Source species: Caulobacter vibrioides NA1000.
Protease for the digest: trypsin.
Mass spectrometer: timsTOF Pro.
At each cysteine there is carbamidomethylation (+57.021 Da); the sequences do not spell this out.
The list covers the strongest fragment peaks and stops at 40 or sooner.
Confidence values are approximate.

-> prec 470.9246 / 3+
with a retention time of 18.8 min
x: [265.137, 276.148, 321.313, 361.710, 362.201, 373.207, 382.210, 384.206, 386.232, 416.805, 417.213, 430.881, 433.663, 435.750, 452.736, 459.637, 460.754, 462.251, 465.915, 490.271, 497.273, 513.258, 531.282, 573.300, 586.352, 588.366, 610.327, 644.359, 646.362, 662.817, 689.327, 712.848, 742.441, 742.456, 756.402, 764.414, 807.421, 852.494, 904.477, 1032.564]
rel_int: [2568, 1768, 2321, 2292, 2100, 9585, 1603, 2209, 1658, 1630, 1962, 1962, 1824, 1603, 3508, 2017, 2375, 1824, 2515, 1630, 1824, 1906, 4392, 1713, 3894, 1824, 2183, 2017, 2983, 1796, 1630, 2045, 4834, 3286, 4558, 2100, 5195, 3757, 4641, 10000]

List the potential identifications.
- KSYKPYLGTPEK	firm, 99%

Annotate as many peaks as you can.
373.21: y3
531.28: y5
644.36: y6
807.42: y7
904.48: y8
452.74: y8++
1032.56: y9
384.21: b6++
513.26: y5-H2O
490.27: b4-NH3
460.75: b8-NH3++

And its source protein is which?
Uncharacterized protein (CCNA_01929, A0A0H3C938), residues 123 to 134.

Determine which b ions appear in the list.
b6.

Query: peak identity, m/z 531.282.
mz=531.282; ion=y5; description=the last 5 residues (GTPEK), charge 1+

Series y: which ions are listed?
y3, y5, y6, y7, y8 and y9.